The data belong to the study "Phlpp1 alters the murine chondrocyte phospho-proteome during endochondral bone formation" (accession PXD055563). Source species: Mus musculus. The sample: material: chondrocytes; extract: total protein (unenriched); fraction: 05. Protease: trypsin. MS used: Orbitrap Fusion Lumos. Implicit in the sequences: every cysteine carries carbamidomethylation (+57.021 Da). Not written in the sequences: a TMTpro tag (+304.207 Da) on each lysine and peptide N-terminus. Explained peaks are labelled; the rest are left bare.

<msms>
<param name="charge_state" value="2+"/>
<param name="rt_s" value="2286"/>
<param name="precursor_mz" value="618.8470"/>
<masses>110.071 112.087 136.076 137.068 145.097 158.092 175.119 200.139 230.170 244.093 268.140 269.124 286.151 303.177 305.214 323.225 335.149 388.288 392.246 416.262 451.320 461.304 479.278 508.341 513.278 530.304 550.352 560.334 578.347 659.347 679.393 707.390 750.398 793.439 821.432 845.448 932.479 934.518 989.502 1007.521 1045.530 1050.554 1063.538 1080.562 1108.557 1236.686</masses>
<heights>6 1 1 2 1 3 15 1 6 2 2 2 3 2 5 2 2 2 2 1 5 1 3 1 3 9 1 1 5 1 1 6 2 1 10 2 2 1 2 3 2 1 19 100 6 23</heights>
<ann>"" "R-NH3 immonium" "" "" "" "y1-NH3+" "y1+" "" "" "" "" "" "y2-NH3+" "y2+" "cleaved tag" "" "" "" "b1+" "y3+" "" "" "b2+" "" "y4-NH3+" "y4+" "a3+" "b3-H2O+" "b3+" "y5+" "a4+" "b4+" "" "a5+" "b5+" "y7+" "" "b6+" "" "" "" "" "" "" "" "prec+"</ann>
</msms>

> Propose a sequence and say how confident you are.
{"SSVENIQR": "99%"}

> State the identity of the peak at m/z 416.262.
m/z 416.262 is identified as y3+, representing the last 3 residues (IQR), charge 1+.

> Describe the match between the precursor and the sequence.
Using the theoretical m/z of 618.8470, one obtains an error of 0.0 ppm.